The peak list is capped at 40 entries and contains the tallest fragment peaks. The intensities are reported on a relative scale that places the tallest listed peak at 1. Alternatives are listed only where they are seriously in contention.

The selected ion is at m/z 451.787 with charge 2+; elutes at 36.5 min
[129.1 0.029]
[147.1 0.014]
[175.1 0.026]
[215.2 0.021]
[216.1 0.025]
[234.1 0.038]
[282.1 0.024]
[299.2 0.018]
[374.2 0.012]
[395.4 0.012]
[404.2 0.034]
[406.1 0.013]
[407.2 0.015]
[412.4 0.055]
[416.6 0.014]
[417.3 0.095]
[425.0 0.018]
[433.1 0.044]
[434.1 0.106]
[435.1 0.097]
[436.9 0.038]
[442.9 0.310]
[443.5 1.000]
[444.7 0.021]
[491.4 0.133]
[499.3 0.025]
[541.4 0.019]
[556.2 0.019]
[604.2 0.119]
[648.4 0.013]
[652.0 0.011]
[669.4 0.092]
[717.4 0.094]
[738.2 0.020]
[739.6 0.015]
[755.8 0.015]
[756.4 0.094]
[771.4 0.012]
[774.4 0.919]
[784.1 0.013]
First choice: KGILQ[Deamidated]KSK
Probability correct: 98%
Lower-ranked matches: none
Modifications: deamidation on Q5 | Chemical formula: C40H75N11O12 | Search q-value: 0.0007 | Species: Nephila pilipes | Precursor neutral mass: 901.559 Da
Peak annotations:
  129.1 y1-H2O
  216.1 y2-H2O
  234.1 y2
  282.1 b3-NH3
  412.4 b4
  442.9 p-H2O++
  491.4 y4
  604.2 y5
  669.4 b6
  717.4 y6
  756.4 b7
  774.4 y7

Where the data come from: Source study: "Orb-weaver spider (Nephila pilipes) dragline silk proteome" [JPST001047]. Organism: Nephila pilipes. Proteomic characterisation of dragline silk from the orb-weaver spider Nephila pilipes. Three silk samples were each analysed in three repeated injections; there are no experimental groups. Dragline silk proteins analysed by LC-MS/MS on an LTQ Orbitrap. The sample: material: dragline silk. Enzyme used for proteolysis: trypsin. Spectra were acquired on LTQ Orbitrap. Expect fragment mass errors of up to 0.5 m/z.